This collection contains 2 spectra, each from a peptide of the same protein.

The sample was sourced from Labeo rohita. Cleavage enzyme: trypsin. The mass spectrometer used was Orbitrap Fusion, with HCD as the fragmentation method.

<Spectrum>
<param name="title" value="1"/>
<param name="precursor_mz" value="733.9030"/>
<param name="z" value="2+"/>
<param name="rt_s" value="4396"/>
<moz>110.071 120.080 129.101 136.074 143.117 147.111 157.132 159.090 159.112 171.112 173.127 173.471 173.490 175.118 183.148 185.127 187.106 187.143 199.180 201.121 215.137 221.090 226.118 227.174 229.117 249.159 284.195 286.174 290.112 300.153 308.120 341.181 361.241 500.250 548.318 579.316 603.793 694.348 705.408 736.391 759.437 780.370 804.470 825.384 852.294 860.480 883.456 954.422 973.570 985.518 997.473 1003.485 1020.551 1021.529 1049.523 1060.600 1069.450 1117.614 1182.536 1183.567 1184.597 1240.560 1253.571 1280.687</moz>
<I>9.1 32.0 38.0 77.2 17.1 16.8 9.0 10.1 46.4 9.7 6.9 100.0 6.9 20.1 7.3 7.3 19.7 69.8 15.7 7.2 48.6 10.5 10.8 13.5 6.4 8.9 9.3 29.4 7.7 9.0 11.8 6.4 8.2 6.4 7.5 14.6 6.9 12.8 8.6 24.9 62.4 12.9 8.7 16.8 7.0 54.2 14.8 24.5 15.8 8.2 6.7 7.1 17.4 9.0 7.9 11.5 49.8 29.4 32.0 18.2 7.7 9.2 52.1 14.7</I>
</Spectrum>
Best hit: SVYGSITPGMILTK
Conf.: 99%
Also possible: none
Marked peaks: 136.074 (Y immonium); 759.437 (y7); 860.480 (y8); 159.112 (a2); 129.101 (y1-H2O); 1117.614 (y11); 187.106 (b2); 147.111 (y1); 973.570 (y9); 1280.687 (y12); 308.120 (int. YGS); 1060.600 (y10); 361.241 (y3); 290.112 (int. YGS-H2O)

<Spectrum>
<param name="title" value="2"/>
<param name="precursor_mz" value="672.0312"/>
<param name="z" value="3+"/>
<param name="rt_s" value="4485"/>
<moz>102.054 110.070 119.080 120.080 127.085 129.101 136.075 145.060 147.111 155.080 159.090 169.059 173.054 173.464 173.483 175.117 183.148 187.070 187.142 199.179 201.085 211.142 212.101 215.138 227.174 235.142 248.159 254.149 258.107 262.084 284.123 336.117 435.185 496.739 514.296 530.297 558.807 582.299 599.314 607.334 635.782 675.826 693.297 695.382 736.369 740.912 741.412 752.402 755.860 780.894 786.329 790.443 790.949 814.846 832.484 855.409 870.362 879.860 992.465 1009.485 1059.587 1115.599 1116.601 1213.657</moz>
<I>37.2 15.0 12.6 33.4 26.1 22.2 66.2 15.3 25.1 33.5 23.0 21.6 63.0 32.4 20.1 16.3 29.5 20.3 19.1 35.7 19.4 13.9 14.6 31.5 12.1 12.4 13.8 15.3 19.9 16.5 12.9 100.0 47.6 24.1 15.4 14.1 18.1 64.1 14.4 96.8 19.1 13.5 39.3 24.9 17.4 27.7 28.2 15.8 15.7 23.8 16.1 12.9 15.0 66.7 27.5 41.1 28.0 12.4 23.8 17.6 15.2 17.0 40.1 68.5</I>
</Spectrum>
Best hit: [Carbamyl]-EYVVGPLPGPLLHHDVTK
Conf.: 90%
Also possible: none
Marked peaks: 336.117 (b2); 607.334 (y11(2+)); 1213.657 (y11); 136.075 (Y immonium); 173.054 (b1); 435.185 (b3); 1116.601 (y10); 102.054 (E immonium); 199.179 (int. LL-CO); 155.080 (int. GP); 183.148 (int. PL-CO); 741.412 (y14(2+)+i); 740.912 (y14(2+)); 127.085 (int. GP-CO); 147.111 (y1); 129.101 (y1-H2O); 558.807 (y10(2+)); 736.369 (y6); 254.149 (int. VGP); 145.060 (a1); 1059.587 (y9); 790.949 (y15(2+)+i); 110.070 (H immonium); 599.314 (y5); 530.297 (y9(2+)); 211.142 (int. PL); 248.159 (y2); 790.443 (y15(2+)); 227.174 (int. LL)

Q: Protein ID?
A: Amine oxidase (ROHU_015415, A0A498NNS7).

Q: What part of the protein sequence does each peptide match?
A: EYVVGPLPGPLLHHDVTK (97-114), SVYGSITPGMILTK (323-336).

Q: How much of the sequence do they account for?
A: Covered: 32 of 719 residues = 4%.